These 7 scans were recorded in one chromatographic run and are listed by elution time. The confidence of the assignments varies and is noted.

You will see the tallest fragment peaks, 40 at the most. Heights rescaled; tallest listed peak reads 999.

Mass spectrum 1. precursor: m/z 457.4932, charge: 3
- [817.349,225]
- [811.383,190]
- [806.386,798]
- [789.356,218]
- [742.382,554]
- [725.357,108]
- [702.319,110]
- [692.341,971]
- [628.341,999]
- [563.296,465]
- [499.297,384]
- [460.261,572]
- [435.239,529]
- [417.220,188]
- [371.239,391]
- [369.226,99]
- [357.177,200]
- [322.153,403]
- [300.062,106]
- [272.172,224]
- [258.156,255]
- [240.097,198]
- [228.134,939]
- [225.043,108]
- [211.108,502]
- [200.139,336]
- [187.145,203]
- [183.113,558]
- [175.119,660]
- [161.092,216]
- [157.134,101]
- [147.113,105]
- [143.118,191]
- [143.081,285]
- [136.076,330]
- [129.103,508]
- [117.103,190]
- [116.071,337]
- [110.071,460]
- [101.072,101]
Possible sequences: no confident match

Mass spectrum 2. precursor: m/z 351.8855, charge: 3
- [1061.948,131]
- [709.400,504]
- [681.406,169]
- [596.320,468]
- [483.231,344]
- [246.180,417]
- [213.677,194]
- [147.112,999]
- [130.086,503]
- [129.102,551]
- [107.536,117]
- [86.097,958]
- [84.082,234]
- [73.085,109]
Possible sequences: {"KRPLVPDTK": "about even, 60%"}
Marked peaks: 147.112 y1, 129.102 y1-18, 130.086 y1-17, 84.082 imm. K-17, 86.097 imm. L/I

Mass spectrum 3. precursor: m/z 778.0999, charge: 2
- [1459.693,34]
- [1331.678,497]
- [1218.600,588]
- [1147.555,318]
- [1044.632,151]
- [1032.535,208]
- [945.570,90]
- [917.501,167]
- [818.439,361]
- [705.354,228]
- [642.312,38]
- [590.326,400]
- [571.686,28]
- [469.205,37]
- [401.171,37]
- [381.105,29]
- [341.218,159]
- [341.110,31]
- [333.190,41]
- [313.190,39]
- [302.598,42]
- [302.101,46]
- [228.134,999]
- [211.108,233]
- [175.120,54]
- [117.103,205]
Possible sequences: not identified

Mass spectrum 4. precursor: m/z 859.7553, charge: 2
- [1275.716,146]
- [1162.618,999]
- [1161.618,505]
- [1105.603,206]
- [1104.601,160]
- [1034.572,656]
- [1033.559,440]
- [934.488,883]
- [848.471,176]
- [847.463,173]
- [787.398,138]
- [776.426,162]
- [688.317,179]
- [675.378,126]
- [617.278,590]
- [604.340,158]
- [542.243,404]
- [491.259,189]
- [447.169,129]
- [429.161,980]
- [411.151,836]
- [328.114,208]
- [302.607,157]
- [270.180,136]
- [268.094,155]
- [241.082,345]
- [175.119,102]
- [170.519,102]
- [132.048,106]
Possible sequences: none found

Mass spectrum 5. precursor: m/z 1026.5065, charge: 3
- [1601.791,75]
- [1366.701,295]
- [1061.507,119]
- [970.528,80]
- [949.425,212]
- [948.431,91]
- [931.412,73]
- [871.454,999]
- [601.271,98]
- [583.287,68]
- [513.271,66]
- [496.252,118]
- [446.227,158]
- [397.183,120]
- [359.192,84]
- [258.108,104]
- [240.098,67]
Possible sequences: unidentified

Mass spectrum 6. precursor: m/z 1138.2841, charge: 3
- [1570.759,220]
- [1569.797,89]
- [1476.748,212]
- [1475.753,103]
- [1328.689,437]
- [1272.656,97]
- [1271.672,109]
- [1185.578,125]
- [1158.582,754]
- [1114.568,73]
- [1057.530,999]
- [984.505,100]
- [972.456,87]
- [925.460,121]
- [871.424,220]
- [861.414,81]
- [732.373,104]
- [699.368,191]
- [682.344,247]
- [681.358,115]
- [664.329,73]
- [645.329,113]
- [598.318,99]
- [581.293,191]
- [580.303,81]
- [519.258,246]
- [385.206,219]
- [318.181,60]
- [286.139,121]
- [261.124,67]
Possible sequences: no peptide assigned

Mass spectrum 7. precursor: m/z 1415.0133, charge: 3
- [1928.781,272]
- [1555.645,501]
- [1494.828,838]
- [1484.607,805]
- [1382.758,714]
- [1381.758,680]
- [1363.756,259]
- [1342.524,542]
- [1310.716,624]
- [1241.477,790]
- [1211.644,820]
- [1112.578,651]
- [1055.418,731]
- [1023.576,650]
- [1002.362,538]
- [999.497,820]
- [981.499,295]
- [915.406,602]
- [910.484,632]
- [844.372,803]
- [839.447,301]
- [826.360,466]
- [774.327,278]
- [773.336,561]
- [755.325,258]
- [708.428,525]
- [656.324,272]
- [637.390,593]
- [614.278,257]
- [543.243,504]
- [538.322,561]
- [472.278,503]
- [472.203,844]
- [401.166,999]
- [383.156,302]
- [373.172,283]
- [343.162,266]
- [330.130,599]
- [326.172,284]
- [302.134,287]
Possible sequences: no peptide assigned

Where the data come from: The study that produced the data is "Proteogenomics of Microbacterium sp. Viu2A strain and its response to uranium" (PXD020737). Source organism: Microbacterium sp. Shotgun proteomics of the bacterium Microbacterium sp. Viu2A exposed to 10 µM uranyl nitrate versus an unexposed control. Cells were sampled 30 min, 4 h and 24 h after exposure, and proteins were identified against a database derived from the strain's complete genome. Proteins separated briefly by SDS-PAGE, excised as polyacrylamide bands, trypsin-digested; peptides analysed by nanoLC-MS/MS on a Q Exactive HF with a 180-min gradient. Proteolysis: trypsin. The mass spectrometer used for acquisition was Q Exactive HF.